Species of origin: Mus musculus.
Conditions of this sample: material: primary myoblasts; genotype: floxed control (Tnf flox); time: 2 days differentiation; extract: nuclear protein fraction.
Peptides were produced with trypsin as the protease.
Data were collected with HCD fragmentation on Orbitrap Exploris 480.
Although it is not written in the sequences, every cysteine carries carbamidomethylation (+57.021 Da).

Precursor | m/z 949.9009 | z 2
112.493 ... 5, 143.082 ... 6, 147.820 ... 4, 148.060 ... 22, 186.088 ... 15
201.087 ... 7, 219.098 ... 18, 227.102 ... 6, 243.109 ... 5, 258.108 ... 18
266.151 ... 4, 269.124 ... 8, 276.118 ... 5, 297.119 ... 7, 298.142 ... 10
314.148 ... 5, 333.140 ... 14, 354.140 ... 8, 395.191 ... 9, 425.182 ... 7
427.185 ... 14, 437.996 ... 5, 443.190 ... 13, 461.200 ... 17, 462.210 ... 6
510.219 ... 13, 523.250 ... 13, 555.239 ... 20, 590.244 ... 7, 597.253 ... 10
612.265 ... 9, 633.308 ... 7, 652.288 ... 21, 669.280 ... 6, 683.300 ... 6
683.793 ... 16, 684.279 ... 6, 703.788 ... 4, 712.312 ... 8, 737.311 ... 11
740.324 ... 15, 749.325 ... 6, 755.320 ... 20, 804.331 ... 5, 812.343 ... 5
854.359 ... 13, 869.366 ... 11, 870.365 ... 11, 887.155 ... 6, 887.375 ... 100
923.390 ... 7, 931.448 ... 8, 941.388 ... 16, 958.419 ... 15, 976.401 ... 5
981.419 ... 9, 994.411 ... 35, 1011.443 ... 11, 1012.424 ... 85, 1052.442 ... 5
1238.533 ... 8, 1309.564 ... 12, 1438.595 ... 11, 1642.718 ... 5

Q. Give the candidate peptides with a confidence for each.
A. AADPPAEN[Deamidated]SSAPEAEQGGAE (confidence 95%)

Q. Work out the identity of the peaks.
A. 143.082 -> b2; 148.060 -> y1; 186.088 -> int. QG; 201.087 -> y2-H2O; 219.098 -> y2; 227.102 -> int. PE; 243.109 -> int. QGG; 258.108 -> b3; 266.151 -> int. PPA; 276.118 -> y3; 298.142 -> int. PAE; 314.148 -> int. QGGA; 333.140 -> y4; 395.191 -> int. PPAE; 427.185 -> int. PEAE; 443.190 -> y5-H2O; 461.200 -> y5; 510.219 -> int. PPAEN[Deamidated]; 523.250 -> b6; 555.239 -> int. PEAEQ; 590.244 -> y6; 597.253 -> int. PPAEN[Deamidated]S; 612.265 -> int. PEAEQG; 652.288 -> b7; 854.359 -> b9; 869.366 -> y9-H2O; 870.365 -> y9-H2O isotope; 887.375 -> y9; 923.390 -> b10-H2O; 941.388 -> b10; 958.419 -> y10; 994.411 -> b11-H2O; 1012.424 -> b11; 1238.533 -> b13; 1309.564 -> b14; 1438.595 -> b15

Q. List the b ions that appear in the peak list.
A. b2, b3, b6, b7, b9, b10, b11, b13, b14 and b15.

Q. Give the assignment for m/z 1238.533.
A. m/z 1238.533 = b13; the first 13 residues (AADPPAENSSAPE), charge 1+.